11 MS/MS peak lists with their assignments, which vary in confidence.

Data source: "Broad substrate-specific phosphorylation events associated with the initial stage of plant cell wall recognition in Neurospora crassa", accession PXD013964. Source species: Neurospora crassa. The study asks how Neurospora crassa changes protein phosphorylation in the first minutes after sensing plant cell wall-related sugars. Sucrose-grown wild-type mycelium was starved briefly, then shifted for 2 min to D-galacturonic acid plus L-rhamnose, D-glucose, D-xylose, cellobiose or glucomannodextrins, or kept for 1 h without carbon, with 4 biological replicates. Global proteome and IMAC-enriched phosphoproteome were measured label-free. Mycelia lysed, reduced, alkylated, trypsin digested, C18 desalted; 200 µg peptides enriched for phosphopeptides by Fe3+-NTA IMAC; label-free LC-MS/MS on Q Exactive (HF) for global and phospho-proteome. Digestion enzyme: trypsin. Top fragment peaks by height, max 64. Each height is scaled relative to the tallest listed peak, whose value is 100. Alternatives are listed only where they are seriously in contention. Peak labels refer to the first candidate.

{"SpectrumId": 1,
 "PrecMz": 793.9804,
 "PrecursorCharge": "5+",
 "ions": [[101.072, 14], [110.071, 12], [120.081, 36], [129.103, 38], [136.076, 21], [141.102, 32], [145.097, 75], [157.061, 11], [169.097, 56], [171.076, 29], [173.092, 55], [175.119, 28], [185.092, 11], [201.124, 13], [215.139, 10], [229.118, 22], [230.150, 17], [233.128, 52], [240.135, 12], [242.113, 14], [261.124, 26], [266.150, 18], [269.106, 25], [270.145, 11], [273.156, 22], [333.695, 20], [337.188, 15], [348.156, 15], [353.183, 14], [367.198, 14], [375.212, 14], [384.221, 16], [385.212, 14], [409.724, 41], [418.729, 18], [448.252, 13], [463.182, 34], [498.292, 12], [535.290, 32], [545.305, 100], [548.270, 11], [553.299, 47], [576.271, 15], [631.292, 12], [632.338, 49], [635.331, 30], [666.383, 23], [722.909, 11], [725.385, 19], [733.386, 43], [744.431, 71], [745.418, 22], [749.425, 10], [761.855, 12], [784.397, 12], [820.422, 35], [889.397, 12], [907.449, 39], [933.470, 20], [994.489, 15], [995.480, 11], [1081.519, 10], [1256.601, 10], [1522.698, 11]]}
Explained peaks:
545.31 → y(5)
145.10 → a(2)
173.09 → b(2)
632.34 → y(6)
553.30 → internal PAPSSI
733.39 → y(7)
907.45 → y(9)
820.42 → y(8)
463.18 → internal PYSD
175.12 → y(1)
273.16 → y(5)++
136.08 → immonium Y
725.39 → b(8)
266.15 → internal PAP
994.49 → y(10)
337.19 → internal APAP
348.16 → internal PYS
576.27 → internal PYSDL
367.20 → y(7)++
353.18 → internal PAPS
385.21 → internal PSSI
448.25 → y(4)
761.86 → y(16)-H3PO4++
240.14 → internal APA
498.29 → internal PSSII
1522.70 → y(16)-H3PO4
270.15 → b(3)
1081.52 → y(11)
Candidate: TAPAPSSIITSAPYSDLTETLTKS[Phospho]PTSSSSSSTSPATTR
ID confidence: 45%
Competing matches: TAPAPSSIITSAPYSDLTETLTKSPTS[Phospho]SSSSSTSPATTR, probability 10%; TAPAPSSIITSAPYSDLTETLTKSPTSS[Phospho]SSSSTSPATTR, probability 10%; TAPAPSSIITSAPYSDLTETLTKSPT[Phospho]SSSSSSTSPATTR, probability 10%
The doubt is over which residue is modified.

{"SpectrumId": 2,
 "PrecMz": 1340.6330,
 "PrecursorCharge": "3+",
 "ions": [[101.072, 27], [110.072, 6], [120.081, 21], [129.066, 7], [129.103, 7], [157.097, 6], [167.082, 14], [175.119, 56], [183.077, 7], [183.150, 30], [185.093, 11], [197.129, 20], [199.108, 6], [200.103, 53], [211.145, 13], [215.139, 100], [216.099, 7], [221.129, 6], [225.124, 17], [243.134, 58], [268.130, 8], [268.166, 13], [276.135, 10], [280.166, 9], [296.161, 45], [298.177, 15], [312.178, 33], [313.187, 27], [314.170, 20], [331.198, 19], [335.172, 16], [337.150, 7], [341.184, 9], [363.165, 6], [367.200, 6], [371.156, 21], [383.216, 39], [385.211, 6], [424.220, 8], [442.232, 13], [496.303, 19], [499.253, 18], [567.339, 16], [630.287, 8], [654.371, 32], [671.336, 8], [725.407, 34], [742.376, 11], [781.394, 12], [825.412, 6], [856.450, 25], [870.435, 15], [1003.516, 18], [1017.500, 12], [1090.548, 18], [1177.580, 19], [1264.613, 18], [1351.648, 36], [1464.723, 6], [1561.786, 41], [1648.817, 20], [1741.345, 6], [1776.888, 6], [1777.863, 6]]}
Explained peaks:
215.14 → a(2)
243.13 → b(2)
175.12 → y(1)
200.10 → internal AQ
296.16 → b(3)-H2O
1561.79 → y(15)
383.22 → y(3)
1351.65 → y(13)
725.41 → y(7)
312.18 → y(2)
654.37 → y(6)
183.15 → internal PI-CO
313.19 → internal IAQ
101.07 → immonium Q
856.45 → y(8)
120.08 → immonium F
371.16 → internal PTGD
314.17 → b(3)
1648.82 → y(16)
496.30 → y(4)
1177.58 → y(11)
1264.61 → y(12)
1003.52 → y(9)
1090.55 → y(10)
499.25 → internal PTGDK
225.12 → b(2)-H2O
567.34 → y(5)
298.18 → internal SPI
167.08 → internal PS-H2O
442.23 → b(4)
211.15 → internal PI
781.39 → y(15)++
185.09 → internal PS
276.14 → internal QF
280.17 → internal SPI-H2O
424.22 → b(4)-H2O
216.10 → internal QS
363.17 → internal QFS
199.11 → internal PT
1464.72 → y(14)
157.10 → internal PS-CO
385.21 → internal SPIS
1776.89 → y(17)
110.07 → immonium H
Candidate: EIAQPTGDKTAAQFSVS[Phospho]PSTFQSPISSSSFMASALAHR
ID confidence: 35%
Competing matches: EIAQPTGDKT[Phospho]AAQFSVSPSTFQSPISSSSFMASALAHR, probability 20%; EIAQPTGDKTAAQFS[Phospho]VSPSTFQSPISSSSFMASALAHR, probability 15%; EIAQPT[Phospho]GDKTAAQFSVSPSTFQSPISSSSFMASALAHR, probability 15%
The doubt is over which residue is modified.
Organism: Neurospora crassa

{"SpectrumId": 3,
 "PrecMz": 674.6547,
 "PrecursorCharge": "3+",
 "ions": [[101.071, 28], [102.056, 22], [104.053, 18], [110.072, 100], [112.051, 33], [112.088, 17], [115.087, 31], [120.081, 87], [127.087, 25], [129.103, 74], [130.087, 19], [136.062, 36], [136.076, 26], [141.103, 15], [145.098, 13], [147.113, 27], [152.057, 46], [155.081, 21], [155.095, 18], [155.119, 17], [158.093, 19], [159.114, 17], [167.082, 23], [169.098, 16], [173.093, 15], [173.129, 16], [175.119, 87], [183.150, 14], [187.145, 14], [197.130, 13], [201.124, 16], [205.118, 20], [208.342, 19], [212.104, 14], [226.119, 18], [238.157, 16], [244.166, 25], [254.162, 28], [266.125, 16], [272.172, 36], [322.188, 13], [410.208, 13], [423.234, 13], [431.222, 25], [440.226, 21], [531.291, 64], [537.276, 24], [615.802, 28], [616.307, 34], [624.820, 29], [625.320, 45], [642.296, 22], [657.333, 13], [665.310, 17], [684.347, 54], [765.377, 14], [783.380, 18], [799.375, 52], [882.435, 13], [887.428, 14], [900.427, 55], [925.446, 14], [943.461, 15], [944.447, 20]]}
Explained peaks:
175.12 → y(1)
531.29 → y(5)
625.32 → b(12)-H3PO4++
254.16 → b(2)
102.06 → immonium E
158.09 → y(1)-NH3
783.38 → b(7)-H3PO4
104.05 → immonium M
665.31 → b(12)-H2O++
112.09 → immonium R-NH3
943.46 → y(10)
925.45 → y(10)-H2O
657.33 → y(7)-H2O
882.44 → b(8)-H3PO4
Candidate: RPISMES[Phospho]VVGPNGSPASTR
ID confidence: 55%
Competing matches: RPIS[Phospho]MESVVGPNGSPASTR, probability 25%; RPISMESVVGPNGS[Phospho]PASTR, probability 5%
The doubt is over which residue is modified.
Organism: Neurospora crassa

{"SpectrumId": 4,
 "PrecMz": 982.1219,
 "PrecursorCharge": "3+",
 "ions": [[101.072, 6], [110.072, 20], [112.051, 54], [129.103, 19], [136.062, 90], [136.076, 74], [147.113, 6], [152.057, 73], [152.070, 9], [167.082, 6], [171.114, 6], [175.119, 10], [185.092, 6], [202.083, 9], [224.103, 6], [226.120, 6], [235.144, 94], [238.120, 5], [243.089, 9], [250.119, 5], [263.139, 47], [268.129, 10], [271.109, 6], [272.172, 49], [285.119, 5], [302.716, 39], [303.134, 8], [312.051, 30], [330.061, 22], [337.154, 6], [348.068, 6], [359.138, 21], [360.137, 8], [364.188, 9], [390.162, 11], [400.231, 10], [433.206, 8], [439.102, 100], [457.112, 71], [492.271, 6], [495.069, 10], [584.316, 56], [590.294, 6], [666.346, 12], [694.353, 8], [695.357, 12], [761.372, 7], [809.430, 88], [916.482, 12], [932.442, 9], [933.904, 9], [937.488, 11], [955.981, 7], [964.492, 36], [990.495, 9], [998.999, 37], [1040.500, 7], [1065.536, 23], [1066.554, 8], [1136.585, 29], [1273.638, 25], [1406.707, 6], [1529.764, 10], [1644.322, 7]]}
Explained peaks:
235.14 → a(2)
809.43 → y(7)
136.08 → immonium Y
584.32 → y(5)
272.17 → y(2)
263.14 → b(2)
999.00 → y(18)-H3PO4++
964.49 → y(17)++
1136.59 → y(10)
1273.64 → y(11)
1065.54 → y(9)
110.07 → immonium H
695.36 → y(6)-NH3
937.49 → y(8)
390.16 → internal TSNS
175.12 → y(1)
400.23 → y(3)
1529.76 → y(13)
364.19 → b(3)
202.08 → internal SN
433.21 → b(4)-H2O
955.98 → y(17)-NH3++
167.08 → internal SP-H2O
226.12 → internal QP
185.09 → internal SP
101.07 → immonium Q
Candidate: YVTSNSPTS[Phospho]PTTVQQHAQQPQPSQPR
ID confidence: 85%
Competing matches: YVTSNS[Phospho]PTSPTTVQQHAQQPQPSQPR, probability 10%
The doubt is over which residue is modified.
Modified residues: phosphorylation on S9
Calculated mass: 2943.3512 Da
Organism: Neurospora crassa

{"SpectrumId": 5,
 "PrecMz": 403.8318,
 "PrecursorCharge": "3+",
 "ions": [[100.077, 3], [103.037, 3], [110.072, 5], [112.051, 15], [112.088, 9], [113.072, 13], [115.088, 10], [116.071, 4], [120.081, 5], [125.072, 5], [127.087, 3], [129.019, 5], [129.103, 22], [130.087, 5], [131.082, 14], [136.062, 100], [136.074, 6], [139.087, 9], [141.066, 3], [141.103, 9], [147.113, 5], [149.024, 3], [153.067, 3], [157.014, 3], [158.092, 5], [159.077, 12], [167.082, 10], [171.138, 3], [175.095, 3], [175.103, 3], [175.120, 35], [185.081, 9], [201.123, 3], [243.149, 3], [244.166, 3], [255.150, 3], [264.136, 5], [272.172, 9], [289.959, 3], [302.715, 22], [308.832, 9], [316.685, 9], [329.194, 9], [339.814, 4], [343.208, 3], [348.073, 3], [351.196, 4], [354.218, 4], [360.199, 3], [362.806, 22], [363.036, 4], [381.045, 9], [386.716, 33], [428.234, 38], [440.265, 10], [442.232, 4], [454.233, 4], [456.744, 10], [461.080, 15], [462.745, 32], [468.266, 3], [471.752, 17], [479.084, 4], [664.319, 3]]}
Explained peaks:
175.12 → y(1)
386.72 → y(7)-H3PO4++
131.08 → a(2)
159.08 → b(2)
316.69 → y(5)++
329.19 → y(3)
112.09 → immonium R-NH3
272.17 → y(2)
120.08 → immonium F
158.09 → y(1)-NH3
351.20 → y(6)-H3PO4++
141.07 → b(2)-H2O
468.27 → y(4)-NH3
243.15 → y(4)++
Candidate: AST[Phospho]AS[Phospho]FRGPR
ID confidence: 75%
Competing matches: AS[Phospho]TAS[Phospho]FRGPR, probability 20%
The doubt is over which residue is modified.
Organism: Neurospora crassa

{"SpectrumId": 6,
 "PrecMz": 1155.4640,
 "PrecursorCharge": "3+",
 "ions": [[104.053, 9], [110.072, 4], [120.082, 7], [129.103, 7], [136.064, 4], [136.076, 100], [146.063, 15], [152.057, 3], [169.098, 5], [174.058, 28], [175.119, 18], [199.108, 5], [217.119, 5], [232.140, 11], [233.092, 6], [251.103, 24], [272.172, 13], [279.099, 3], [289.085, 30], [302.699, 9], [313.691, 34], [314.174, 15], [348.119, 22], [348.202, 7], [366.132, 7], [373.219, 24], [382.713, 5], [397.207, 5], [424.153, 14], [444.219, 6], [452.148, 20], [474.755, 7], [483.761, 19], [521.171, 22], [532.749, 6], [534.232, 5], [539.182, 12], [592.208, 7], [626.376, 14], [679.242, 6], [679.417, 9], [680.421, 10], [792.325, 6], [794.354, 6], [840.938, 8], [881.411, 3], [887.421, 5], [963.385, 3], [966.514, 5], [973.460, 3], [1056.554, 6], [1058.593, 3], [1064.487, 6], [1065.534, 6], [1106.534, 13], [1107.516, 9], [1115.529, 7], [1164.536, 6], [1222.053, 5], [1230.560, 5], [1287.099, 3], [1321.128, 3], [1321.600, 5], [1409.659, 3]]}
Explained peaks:
136.08 → immonium Y
313.69 → y(5)++
289.09 → b(2)
174.06 → b(1)
373.22 → y(3)
251.10 → internal YS
521.17 → b(4)-H2O
348.12 → internal DYS-H2O
452.15 → b(3)
483.76 → y(9)-H3PO4++
175.12 → y(1)
146.06 → a(1)
424.15 → a(3)
626.38 → y(5)
539.18 → b(4)
104.05 → immonium M
592.21 → b(5)-H2O
366.13 → internal DYS
348.20 → y(6)-H3PO4++
233.09 → internal YS-H2O
679.24 → b(6)-H2O
794.35 → y(14)-H3PO4++
532.75 → y(9)++
1064.49 → y(9)
792.33 → b(7)-H2O
966.51 → y(9)-H3PO4
199.11 → internal PT
110.07 → immonium H
279.10 → internal DY
Candidate: [Acetyl]-MDYSASINDTEHAAGSSPWGNS[Phospho]PSSS[Phospho]PRPTR
ID confidence: 80%

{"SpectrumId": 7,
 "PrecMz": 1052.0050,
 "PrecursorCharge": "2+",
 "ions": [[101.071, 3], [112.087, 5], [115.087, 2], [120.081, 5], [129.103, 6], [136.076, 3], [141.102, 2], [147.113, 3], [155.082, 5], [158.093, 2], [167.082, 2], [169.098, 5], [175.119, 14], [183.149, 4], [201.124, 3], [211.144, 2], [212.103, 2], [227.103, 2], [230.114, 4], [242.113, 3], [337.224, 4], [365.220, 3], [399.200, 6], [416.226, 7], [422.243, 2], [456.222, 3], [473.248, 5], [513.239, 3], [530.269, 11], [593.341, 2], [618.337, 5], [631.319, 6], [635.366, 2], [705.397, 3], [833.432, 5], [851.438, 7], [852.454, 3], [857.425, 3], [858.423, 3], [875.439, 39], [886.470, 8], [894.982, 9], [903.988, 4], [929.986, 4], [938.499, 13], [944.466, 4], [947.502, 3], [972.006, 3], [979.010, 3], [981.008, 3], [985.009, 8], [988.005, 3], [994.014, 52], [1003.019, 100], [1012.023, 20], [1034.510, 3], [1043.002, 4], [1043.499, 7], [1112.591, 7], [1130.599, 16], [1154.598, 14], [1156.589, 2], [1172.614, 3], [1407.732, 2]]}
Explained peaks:
1003.02 → precursor-H3PO4++
875.44 → y(9)
1130.60 → b(12)-H3PO4
1154.60 → y(12)-H3PO4
175.12 → y(1)
938.50 → y(20)-H3PO4++
530.27 → y(6)
894.98 → y(19)-H3PO4++
851.44 → b(9)
416.23 → y(4)
1043.50 → precursor-NH3++
399.20 → y(4)-NH3
631.32 → y(7)
120.08 → immonium F
473.25 → y(5)
155.08 → internal PG
112.09 → immonium R-NH3
833.43 → b(9)-H2O
1043.00 → precursor-H2O++
183.15 → internal PL-CO
944.47 → y(10)-H3PO4
858.42 → y(9)-H2O isotope
857.43 → y(9)-H2O
365.22 → internal PGPL
242.11 → internal SPG
456.22 → y(5)-NH3
513.24 → y(6)-NH3
211.14 → internal PL
422.24 → internal PGPLG
212.10 → internal GGP
158.09 → y(1)-NH3
Candidate: ESPGPLGGRPLS[Phospho]PFTGGPGSR
ID confidence: 99%
Modified residues: phosphorylation on S12
Calculated mass: 2101.9946 Da
Organism: Neurospora crassa

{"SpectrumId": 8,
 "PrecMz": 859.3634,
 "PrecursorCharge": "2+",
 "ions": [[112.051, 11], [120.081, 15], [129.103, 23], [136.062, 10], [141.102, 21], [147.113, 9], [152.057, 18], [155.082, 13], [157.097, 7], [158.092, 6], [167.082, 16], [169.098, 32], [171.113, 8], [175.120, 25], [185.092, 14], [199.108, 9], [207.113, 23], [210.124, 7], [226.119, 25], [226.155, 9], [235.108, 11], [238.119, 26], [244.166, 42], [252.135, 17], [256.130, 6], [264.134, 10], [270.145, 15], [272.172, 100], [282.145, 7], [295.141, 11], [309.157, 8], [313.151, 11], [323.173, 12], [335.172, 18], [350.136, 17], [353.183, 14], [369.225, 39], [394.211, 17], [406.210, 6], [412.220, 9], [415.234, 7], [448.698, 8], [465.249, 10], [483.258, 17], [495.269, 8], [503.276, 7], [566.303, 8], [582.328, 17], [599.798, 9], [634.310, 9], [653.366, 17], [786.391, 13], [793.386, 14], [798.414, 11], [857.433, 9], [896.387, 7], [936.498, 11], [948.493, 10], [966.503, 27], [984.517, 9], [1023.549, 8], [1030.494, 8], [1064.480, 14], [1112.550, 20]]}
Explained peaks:
272.17 → y(2)
369.23 → y(3)
238.12 → internal ASP-H2O
175.12 → y(1)
207.11 → a(2)
1112.55 → y(12)-H3PO4
350.14 → b(3)
120.08 → immonium F
786.39 → y(8)-H3PO4
235.11 → b(2)
313.15 → internal ASPG
857.43 → y(9)-H3PO4
566.30 → y(6)-H3PO4
495.27 → y(5)-H3PO4
256.13 → internal ASP
158.09 → y(1)-NH3
Candidate: SFDASPGTAGYAGS[Phospho]PPR
ID confidence: 99%
Modified residues: phosphorylation on S14
Calculated mass: 1716.7145 Da
Organism: Neurospora crassa

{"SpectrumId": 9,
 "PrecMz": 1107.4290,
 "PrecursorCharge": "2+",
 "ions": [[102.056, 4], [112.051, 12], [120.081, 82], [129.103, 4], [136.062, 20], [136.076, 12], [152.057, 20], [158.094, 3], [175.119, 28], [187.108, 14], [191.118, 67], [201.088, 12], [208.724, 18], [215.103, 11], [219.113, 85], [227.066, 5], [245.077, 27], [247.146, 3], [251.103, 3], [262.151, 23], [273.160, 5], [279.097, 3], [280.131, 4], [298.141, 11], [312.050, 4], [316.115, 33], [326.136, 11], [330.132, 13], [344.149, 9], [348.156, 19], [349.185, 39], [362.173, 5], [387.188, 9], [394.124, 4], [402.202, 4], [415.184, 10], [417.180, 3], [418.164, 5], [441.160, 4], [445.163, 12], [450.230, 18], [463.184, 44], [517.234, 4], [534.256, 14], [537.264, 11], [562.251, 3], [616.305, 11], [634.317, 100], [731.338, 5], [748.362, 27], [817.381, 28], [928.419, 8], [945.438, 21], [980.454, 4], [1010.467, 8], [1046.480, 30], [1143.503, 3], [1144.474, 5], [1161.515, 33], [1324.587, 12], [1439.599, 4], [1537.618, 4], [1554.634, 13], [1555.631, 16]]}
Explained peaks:
634.32 → y(6)
219.11 → b(2)
120.08 → immonium F
191.12 → a(2)
463.18 → b(4)
349.19 → y(3)
1161.52 → y(11)-H3PO4
316.12 → internal AED
1046.48 → y(10)-H3PO4
175.12 → y(1)
817.38 → y(8)-H3PO4
245.08 → internal ED
748.36 → y(7)
262.15 → y(2)
945.44 → y(9)-H3PO4
348.16 → b(3)
450.23 → y(4)
1555.63 → y(14)-H3PO4 isotope
534.26 → a(5)
187.11 → internal DV-CO
1554.63 → y(14)-H3PO4
330.13 → internal DVD
201.09 → internal AE
1324.59 → y(12)-H3PO4
136.08 → immonium Y
616.31 → y(6)-H2O
326.14 → internal EDV-H2O
215.10 → internal DV
537.26 → y(5)
415.18 → internal AEDV
344.15 → internal EDV
1144.47 → y(10)
227.07 → internal ED-H2O
731.34 → y(7)-NH3
394.12 → internal DDY
1439.60 → y(13)-H3PO4
102.06 → immonium E
279.10 → internal DY
251.10 → internal DY-CO
158.09 → y(1)-NH3
562.25 → b(5)
Candidate: FAEDVDDYDTQS[Phospho]NPSTSSR
ID confidence: 98%
Modified residues: phosphorylation on S12
Calculated mass: 2212.8434 Da
Organism: Neurospora crassa

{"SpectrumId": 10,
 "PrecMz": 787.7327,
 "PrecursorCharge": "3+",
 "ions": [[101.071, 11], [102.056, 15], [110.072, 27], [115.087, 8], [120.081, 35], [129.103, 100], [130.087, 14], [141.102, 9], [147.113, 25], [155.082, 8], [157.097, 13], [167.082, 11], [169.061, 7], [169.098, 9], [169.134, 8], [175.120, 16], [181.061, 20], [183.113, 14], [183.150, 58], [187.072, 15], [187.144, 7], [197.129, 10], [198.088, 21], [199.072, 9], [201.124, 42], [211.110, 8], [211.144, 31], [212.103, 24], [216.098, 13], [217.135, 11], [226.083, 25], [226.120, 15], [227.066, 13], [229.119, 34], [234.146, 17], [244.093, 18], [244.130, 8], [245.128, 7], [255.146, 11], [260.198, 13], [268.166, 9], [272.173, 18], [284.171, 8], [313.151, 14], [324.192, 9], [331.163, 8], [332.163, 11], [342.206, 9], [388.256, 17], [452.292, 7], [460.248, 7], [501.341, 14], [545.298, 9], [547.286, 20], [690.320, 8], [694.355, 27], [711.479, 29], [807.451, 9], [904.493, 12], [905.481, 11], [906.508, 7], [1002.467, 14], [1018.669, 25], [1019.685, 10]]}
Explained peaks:
129.10 → y(1)-H2O
120.08 → immonium F
711.48 → y(7)
147.11 → y(1)
226.08 → b(2)-H2O
1018.67 → y(10)
244.09 → b(2)
388.26 → y(4)
102.06 → immonium E
313.15 → a(3)
501.34 → y(5)
130.09 → y(1)-NH3
227.07 → b(2)-NH3
216.10 → a(2)
260.20 → y(2)
101.07 → a(1)
Candidate: QDPNTTEFRSS[Phospho]PPIPIIGALK
ID confidence: 65%
Competing matches: QDPNTTEFRS[Phospho]SPPIPIIGALK, probability 10%; QDPNT[Phospho]TEFRSSPPIPIIGALK, probability 5%; QDPNTT[Phospho]EFRSSPPIPIIGALK, probability 5%
The doubt is over which residue is modified.
Organism: Neurospora crassa

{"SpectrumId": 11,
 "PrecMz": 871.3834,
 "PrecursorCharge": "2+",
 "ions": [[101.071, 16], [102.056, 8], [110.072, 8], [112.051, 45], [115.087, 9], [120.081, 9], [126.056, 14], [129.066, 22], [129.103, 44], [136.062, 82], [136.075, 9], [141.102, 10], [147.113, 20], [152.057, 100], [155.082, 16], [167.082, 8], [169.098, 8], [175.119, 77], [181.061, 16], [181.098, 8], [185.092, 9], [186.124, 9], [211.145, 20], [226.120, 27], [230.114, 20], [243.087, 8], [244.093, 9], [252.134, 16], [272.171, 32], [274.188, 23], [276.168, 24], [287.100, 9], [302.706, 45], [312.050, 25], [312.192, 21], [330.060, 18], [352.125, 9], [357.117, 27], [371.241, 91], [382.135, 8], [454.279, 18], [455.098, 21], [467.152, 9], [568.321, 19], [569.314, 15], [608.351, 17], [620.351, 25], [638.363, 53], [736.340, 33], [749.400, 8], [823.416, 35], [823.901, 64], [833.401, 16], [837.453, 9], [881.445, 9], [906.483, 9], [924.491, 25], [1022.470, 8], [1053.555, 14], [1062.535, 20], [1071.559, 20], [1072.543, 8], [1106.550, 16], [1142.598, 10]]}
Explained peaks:
371.24 → y(3)
175.12 → y(1)
638.36 → y(6)-H3PO4
736.34 → y(6)
924.49 → y(9)-H3PO4
274.19 → y(2)
129.07 → b(2)
1071.56 → y(10)-H3PO4
454.28 → y(4)-H3PO4
101.07 → a(2)
1142.60 → y(11)-H3PO4
120.08 → immonium F
244.09 → b(3)
287.10 → internal DGN
837.45 → y(8)-H3PO4
1022.47 → y(9)
Candidate: GADGNSAFSAQPST[Phospho]PVR
ID confidence: 90%
Competing matches: GADGNSAFSAQPS[Phospho]TPVR, probability 10%
The doubt is over which residue is modified.
Modified residues: phosphorylation on T14
Calculated mass: 1740.7468 Da
Organism: Neurospora crassa